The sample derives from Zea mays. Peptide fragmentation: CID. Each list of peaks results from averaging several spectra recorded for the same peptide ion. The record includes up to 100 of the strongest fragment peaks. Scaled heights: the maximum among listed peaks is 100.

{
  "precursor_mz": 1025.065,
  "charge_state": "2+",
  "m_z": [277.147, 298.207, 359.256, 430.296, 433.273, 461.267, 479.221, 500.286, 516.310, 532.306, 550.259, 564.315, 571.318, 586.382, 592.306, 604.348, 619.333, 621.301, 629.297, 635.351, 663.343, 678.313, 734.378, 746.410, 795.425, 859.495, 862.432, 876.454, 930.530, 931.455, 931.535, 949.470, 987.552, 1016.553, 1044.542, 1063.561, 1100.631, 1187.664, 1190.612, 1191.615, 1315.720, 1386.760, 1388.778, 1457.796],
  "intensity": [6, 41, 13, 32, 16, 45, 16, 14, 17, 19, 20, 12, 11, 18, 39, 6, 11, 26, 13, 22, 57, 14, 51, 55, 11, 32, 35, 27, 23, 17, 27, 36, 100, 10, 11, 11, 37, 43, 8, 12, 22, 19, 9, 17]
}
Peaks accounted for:
359.26 → y3+ +LVK
430.30 → y4+ +A
586.38 → y6+ +GV
746.41 → y7+ +C(cam)
859.50 → y8+ +I
930.53 → y9+ +A
987.55 → y10+ +G
1100.63 → y11+ +L
1187.66 → y12+ +S
1315.72 → y13+ +Q
1386.76 → y14+ +A
1457.80 → y15+ +A
876.45 → y17++ +YM
298.21 → b3+ +ALL
461.27 → b4+ +Y
592.31 → b5+ +M
663.34 → b6+ +A
734.38 → b7+ +A
862.43 → b8+ +Q
949.47 → b9+ +S
1190.61 → b12+ +LGA
931.46 → b9-H2O+
1044.54 → b10-H2O+
433.27 → a4+
564.32 → a5+
635.35 → a6+
277.15 → int(LY)
479.22 → int(LYMA)
931.54 → y9+ isotope
1191.62 → b12+ isotope
Ranking:
#1 ALLYMAAQSLGAIC(cam)GVALVK, firm, 99%
PTMs: carbamidomethylation on C14
Chemical formula: C92H157N23O25S2
Protein: Aquaporin PIP2-6 (PIP2-6, Q9ATM5)
Residues: 129-148
Species: Zea mays
Residues whose order the peaks leave open: A1-L3, G15-V16, L18-K20